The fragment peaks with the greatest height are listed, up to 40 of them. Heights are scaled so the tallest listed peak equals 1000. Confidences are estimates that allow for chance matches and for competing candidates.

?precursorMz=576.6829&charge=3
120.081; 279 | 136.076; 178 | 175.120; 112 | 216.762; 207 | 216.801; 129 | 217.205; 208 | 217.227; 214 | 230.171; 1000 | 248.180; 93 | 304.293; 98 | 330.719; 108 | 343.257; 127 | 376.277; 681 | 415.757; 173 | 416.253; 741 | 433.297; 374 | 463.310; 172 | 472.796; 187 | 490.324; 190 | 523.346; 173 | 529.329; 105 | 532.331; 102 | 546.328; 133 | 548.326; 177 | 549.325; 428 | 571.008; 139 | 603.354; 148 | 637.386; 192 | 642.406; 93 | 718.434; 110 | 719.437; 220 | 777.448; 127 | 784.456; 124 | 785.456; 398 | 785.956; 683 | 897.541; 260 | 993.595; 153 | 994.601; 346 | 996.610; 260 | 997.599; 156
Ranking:
1) (tmt)-EK(tmt)DLFNFK(tmt) | very strong, 99%
Modifications: a TMT 6/10/11-plex tag on the N-terminus, a TMT 6/10/11-plex tag on K2 and a TMT 6/10/11-plex tag on K8
Theoretical neutral mass: 1727.0226 Da
Precursor mass error: +2.4 ppm
Matched intensity: 41%
Backbone bonds with an ion: 5 of 7
Neutral mass: 1727.027 Da
Residues whose order the peaks leave open: E1-D3
Peak labels:
120.081; 279 [imm. F] | 136.076; 178 [?] | 175.120; 112 [?] | 216.762; 207 [?] | 216.801; 129 [?] | 217.205; 208 [?] | 217.227; 214 [?] | 230.171; 1000 [cleaved tag] | 248.180; 93 [?] | 304.293; 98 [?] | 330.719; 108 [?] | 343.257; 127 [?] | 376.277; 681 [y1+] | 415.757; 173 [?] | 416.253; 741 [b3++] | 433.297; 374 [?] | 463.310; 172 [?] | 472.796; 187 [b4++] | 490.324; 190 [?] | 523.346; 173 [y2+] | 529.329; 105 [?] | 532.331; 102 [?] | 546.328; 133 [b5++] | 548.326; 177 [?] | 549.325; 428 [?] | 571.008; 139 [precursor-NH3+++] | 603.354; 148 [b6++] | 637.386; 192 [y3+] | 642.406; 93 [?] | 718.434; 110 [?] | 719.437; 220 [?] | 777.448; 127 [?] | 784.456; 124 [y4+] | 785.456; 398 [?] | 785.956; 683 [?] | 897.541; 260 [y5+] | 993.595; 153 [?] | 994.601; 346 [?] | 996.610; 260 [?] | 997.599; 156 [?]

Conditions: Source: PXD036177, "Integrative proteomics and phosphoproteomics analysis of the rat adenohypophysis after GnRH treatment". Organism of origin: Rattus norvegicus. The sample: material: adenohypophysis; multiplexed conditions: negative control and GnRH (gonadorelin) treated. Digestion: trypsin. Spectra from Q Exactive HF, fragmentation method HCD.